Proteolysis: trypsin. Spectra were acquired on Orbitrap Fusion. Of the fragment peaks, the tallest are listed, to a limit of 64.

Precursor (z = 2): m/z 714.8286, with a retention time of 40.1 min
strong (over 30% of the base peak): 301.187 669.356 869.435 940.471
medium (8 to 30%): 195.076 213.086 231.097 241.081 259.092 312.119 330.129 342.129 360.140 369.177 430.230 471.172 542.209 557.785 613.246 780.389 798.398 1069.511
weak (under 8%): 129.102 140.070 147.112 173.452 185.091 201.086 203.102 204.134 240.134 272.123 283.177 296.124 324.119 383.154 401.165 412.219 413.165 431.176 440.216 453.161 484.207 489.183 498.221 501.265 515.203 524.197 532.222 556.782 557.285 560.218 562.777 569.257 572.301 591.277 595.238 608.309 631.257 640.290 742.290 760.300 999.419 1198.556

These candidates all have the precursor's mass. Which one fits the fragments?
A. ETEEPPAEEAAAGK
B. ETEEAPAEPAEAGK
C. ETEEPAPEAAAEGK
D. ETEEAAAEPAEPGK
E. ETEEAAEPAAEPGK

Best fit: E

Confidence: 99%
Fragment matches: 669.356 y7, 301.187 y3, 869.435 y9, 940.471 y10, 798.398 y8, 542.209 b5-H2O, 471.172 b4-H2O, 342.129 b3-H2O, 259.092 int EE, 369.177 int AAEP, 1069.511 y11, 213.086 b2-H2O, 613.246 b6-H2O, 312.119 int EEA-H2O, 330.129 int EEA, 241.081 int EE-H2O, 430.230 y4, 780.389 y8-H2O, 360.140 b3, 231.097 b2, 412.219 y4-H2O, 742.290 b7-H2O, 1198.556 y12, 631.257 b6, 760.300 b7, 203.102 a2, 560.218 b5, 201.086 int EA, 501.265 y5, 489.183 b4, 401.165 int EEAA, 272.123 int EAA, 204.134 y2, 147.112 y1, 129.102 y1-H2O, 572.301 y6, 283.177 y3-H2O, 431.176 int TEEA, 999.419 b10, 240.134 int PAA, 532.222 a5